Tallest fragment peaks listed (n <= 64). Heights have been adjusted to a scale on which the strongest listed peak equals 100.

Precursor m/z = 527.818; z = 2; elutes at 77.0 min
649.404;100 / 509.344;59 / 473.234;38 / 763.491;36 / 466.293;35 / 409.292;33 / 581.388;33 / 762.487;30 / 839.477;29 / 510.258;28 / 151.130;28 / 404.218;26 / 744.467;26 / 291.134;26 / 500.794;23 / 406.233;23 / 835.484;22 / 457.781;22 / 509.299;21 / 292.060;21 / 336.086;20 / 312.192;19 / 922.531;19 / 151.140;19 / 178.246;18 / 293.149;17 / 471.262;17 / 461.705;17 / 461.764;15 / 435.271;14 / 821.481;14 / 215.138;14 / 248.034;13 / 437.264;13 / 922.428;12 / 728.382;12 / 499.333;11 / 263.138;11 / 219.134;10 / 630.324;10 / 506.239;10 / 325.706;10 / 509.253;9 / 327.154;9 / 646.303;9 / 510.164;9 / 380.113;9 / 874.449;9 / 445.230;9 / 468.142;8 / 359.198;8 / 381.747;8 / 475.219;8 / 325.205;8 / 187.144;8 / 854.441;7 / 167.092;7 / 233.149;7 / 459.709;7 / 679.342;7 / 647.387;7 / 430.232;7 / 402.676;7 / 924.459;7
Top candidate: YLLRTLLY
Conf.: 0.85
Other candidates: none of these (confidence 0.15)
Matched intensity: 2% | Bond coverage: 2 of 7 | From protein: Transmembrane protein 102 (TMEM102, Q8N9M5) | Protein positions: 406-413 | Protein's organism: Homo sapiens | Precursor neutral mass: 1053.621 Da
Peaks accounted for: y4 509.299, b5 647.387

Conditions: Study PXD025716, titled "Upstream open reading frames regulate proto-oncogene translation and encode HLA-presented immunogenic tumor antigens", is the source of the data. This one is from Homo sapiens. Sample conditions: material: CD34-enriched hematopoietic progenitor cells from mobilized blood; clinical group: benign (no hematological malignancy); extract: HLA class I peptides (W6/32 immunoaffinity); method: nano-LC-MS/MS, Orbitrap Fusion Lumos, CID, positive. The analysis was done without digesting the sample with a protease. Fragmentation used: CID.